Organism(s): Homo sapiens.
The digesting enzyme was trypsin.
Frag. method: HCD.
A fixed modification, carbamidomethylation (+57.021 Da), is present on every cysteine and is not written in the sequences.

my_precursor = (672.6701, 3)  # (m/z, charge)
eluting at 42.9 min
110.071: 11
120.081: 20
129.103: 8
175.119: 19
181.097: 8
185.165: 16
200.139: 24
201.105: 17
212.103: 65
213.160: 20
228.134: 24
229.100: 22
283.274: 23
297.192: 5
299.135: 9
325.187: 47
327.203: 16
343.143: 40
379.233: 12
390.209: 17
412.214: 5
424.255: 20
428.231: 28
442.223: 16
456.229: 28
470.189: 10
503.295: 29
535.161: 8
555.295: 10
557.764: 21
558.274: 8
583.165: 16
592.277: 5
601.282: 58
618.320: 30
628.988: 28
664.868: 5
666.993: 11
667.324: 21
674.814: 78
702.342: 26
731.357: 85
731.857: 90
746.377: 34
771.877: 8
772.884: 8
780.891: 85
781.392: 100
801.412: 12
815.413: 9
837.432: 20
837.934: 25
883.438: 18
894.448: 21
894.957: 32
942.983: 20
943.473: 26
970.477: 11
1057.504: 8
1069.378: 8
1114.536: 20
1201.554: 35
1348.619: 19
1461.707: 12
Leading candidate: MPNIVLFSGSSHQDLSQR
Match probability: 0.99
Close rivals: none found
PTMs: none; Theoretical neutral mass: 2014.9895 Da; Share of listed intensity explained: 85%; Backbone bonds with an ion: 16 of 17; Protein match: Ribose-phosphate pyrophosphokinase 2 (PRPS2, P11908); Location: 1-18; Organism: Homo sapiens; Observed mass: 2014.988 Da; Order not fixed by the main ion series: S16-Q17
Identified fragments: 175.119 = y1; 390.209 = y3; 503.295 = y4; 618.320 = y5; 746.377 = y6; 883.438 = y7; 442.223 = y7^2; 970.477 = y8; 1057.504 = y9; 557.764 = y10^2; 1201.554 = y11; 601.282 = y11^2; 1348.619 = y12; 674.814 = y12^2; 1461.707 = y13; 731.357 = y13^2; 780.891 = y14^2; 837.432 = y15^2; 894.448 = y16^2; 942.983 = y17^2; 628.988 = y17^3; 229.100 = b2; 343.143 = b3; 456.229 = b4; 555.295 = b5; 592.277 = y11-H2O^2; 201.105 = a2; 428.231 = a4; 666.993 = p-NH3^3; 185.165 = int(IV-CO); 200.139 = int(NI-CO); 212.103 = int(PN); 213.160 = int(IV); 228.134 = int(NI); 325.187 = int(PNI); 327.203 = int(NIV); 424.255 = int(PNIV); 110.071 = immonium H; 120.081 = immonium F; 667.324 = p-NH3^3 iso1; 731.857 = y13^2 iso1; 781.392 = y14^2 iso1; 837.934 = y15^2 iso1; 894.957 = y16^2 iso1